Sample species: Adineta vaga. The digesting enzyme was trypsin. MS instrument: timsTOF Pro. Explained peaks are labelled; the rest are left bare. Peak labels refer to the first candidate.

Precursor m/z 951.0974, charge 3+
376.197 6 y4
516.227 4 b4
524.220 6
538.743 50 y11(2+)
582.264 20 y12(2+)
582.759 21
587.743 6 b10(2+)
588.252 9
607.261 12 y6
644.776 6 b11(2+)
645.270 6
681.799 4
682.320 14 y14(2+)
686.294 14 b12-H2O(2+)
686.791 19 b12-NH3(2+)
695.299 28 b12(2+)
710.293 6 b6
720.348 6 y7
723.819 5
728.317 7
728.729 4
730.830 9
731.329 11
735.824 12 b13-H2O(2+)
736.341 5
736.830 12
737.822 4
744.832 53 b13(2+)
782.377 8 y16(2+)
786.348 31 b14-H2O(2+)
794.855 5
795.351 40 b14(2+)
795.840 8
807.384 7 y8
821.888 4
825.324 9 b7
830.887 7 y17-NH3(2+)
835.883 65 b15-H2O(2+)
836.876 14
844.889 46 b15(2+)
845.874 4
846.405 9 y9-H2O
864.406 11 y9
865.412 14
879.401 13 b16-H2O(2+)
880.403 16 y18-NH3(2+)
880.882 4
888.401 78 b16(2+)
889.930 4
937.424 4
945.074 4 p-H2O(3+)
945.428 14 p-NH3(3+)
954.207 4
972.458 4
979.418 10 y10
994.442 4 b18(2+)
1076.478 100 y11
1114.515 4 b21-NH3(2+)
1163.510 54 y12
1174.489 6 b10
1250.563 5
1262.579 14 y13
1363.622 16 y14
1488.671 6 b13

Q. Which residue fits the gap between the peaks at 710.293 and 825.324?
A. Gap of 115.031 observed, consistent with residue mass 115.027 for asparagine (N) with deamidation.

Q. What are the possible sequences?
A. TNHYGHN(+0.98)SYVNTVTVSPDGSLC(+57.02)ASGGR, 90% / TN(+0.98)HYGHNSYVNTVTVSPDGSLC(+57.02)ASGGR, 5%